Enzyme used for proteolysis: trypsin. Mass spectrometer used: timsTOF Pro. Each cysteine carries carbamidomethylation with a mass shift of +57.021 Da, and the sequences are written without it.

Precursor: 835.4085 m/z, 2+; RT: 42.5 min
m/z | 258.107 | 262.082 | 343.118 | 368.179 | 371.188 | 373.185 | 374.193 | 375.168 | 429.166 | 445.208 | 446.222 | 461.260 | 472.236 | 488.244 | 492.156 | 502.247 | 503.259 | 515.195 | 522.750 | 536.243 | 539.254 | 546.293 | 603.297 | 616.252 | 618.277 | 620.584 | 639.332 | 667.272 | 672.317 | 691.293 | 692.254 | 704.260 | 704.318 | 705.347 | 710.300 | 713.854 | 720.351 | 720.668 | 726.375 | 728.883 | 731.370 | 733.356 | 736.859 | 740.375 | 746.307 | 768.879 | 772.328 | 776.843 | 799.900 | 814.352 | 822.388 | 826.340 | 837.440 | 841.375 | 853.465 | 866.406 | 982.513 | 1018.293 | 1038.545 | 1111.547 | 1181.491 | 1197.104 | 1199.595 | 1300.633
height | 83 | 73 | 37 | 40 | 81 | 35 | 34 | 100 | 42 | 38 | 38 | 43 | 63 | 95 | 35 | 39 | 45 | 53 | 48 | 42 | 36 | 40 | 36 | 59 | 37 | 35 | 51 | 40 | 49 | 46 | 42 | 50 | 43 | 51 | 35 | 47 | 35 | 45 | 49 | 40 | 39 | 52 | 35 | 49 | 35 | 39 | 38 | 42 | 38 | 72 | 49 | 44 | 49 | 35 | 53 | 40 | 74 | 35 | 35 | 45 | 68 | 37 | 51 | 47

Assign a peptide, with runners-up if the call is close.
  AEGITSEQ[+0.9840]ITYTLSR [0.99]

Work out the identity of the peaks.
639.332 (y5), 740.375 (y6), 853.465 (y7), 982.513 (y8), 1111.547 (y9), 799.900 (y14²⁺), 258.107 (b3), 371.188 (b4), 472.236 (b5), 726.375 (y13-H2O²⁺)

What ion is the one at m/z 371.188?
Peak at m/z 371.188, assigned b4: the first 4 residues (AEGI), charge 1+.

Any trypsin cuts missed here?
Zero missed sites.

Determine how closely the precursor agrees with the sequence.
The calculated value is m/z 835.4176, and the resulting error is -10.9 ppm.

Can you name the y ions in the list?
y5, y6, y7, y8, y9 and y14.